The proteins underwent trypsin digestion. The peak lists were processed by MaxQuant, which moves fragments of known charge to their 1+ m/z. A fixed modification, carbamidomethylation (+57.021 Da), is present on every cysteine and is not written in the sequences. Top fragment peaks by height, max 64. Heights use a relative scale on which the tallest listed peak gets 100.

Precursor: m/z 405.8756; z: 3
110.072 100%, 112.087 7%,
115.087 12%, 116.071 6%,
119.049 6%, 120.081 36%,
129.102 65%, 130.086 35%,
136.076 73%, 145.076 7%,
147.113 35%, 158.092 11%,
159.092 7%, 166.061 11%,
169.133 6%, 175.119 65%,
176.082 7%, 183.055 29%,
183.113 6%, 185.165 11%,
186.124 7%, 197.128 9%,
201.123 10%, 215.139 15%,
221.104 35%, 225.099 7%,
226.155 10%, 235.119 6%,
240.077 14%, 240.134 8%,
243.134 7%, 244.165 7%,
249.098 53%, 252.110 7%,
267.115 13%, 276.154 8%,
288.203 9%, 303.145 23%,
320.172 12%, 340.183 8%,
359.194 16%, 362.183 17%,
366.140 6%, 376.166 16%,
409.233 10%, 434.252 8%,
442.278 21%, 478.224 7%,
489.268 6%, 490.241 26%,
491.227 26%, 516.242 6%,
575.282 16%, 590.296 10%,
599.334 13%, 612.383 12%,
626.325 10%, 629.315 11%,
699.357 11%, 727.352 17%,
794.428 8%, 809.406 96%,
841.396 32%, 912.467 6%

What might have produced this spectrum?
(pyro)-QHLEVHNVEK (secure)

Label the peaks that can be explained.
147.11 is y1+, 276.15 is y2+, 489.27 is y4+, 626.33 is y5+, 249.10 is b2+, 362.18 is b3+, 491.23 is b4+, 590.30 is b5+, 727.35 is b6+, 841.40 is b7+, 129.10 is y1-H2O+, 130.09 is y1-NH3+, 221.10 is a2+, 699.36 is a6+, 110.07 is H immonium

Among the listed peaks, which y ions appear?
y1, y2, y4 and y5.

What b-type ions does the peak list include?
b2, b3, b4, b5, b6 and b7.

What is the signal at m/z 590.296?
The peak at m/z 590.296 is the ion b5+, which here means the first 5 residues (QHLEV), charge 1+.

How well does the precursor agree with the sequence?
theoretical_mz=405.8754; error=+0.5 ppm.